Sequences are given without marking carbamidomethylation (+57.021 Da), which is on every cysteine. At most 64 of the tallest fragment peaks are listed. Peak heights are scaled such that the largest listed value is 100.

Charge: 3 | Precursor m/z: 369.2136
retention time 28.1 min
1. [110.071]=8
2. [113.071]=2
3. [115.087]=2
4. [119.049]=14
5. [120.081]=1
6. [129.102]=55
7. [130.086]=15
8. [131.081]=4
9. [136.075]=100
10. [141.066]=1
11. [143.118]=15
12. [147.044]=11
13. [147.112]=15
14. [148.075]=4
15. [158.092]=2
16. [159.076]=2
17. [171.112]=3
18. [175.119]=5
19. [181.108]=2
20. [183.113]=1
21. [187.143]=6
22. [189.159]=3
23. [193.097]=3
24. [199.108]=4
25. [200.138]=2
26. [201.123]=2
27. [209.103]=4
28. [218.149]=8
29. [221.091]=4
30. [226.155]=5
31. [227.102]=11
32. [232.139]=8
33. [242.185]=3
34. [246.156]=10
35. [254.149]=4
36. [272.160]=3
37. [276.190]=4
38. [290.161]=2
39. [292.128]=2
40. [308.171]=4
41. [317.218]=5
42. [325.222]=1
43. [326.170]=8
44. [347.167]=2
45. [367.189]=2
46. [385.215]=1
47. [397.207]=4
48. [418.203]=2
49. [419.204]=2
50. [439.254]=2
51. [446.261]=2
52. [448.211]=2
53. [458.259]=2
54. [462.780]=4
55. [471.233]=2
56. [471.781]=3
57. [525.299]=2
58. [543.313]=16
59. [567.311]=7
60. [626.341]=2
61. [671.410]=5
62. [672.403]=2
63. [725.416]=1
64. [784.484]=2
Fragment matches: y1 +K (147.112); y2 +A (218.149); y3 +V (317.218); y4 +E (446.261); y5 +P (543.313); y5(2+) (272.160); y6 +K (671.410); y7 +L (784.484); y9(2+) +GT (471.781); b2 +YG (221.091); y1-H2O (129.102); y1-NH3 (130.086); y2-H2O (200.138); y2-NH3 (201.123); y5-H2O (525.299); y9-H2O(2+) (462.780); a2 (193.097); int(GT-CO) (131.081); int(GT-H2O) (141.066); int(VA-CO) (143.118); int(GT) (159.076); int(VA) (171.112); int(PE-CO) (199.108); int(KP) (226.155); int(PE) (227.102); int(LK) (242.185); int(PEV) (326.170); int(PEVA) (397.207); immonium Y (136.075)
Proposed peptides: {"YGTLKPEVAK": "99%"}
Modified residues: none | Precursor mass error: +1.0 ppm | Matched intensity: 70% | Bonds covered: 9 of 9 | From protein: fumarate hydratase (DASC09_044990, A0AAV5QR16)

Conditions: Species sampled: Saccharomycopsis capsularis. Sample details: strain: CBS7262; material: cells; time: vegetative growth, 3 days; medium: YPD agar. The protease used was trypsin. MS/MS on Q Exactive, fragmentation by HCD.